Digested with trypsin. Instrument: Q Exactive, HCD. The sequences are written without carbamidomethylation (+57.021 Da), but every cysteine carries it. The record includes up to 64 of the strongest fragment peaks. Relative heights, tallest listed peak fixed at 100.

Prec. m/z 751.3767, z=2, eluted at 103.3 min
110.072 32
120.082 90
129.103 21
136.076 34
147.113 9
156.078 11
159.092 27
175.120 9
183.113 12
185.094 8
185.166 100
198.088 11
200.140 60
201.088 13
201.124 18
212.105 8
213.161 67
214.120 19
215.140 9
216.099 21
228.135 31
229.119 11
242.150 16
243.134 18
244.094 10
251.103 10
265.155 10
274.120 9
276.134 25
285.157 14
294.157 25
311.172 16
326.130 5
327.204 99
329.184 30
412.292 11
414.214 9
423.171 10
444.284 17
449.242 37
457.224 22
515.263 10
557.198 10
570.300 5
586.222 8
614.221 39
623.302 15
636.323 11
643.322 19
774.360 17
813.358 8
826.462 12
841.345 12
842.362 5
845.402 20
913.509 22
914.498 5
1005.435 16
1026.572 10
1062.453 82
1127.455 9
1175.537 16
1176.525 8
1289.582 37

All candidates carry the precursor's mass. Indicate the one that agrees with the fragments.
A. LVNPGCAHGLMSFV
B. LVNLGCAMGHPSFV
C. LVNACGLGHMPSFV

B
Matching b and y ions: 5 for A, 11 for B and 7 for C.

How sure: 99%
Peak assignments: 265.155 (y2); 449.242 (y4); 643.322 (y6); 774.360 (y7); 845.402 (y8); 1005.435 (y9); 1062.453 (y10); 1175.537 (y11); 1289.582 (y12); 213.161 (b2); 327.204 (b3); 185.166 (a2); 185.094 (PS internal); 200.140 (NL-CO internal); 214.120 (VN internal); 228.135 (NL internal); 285.157 (NLG internal); 326.130 (MGH internal); 110.072 (immonium H); 120.082 (immonium F)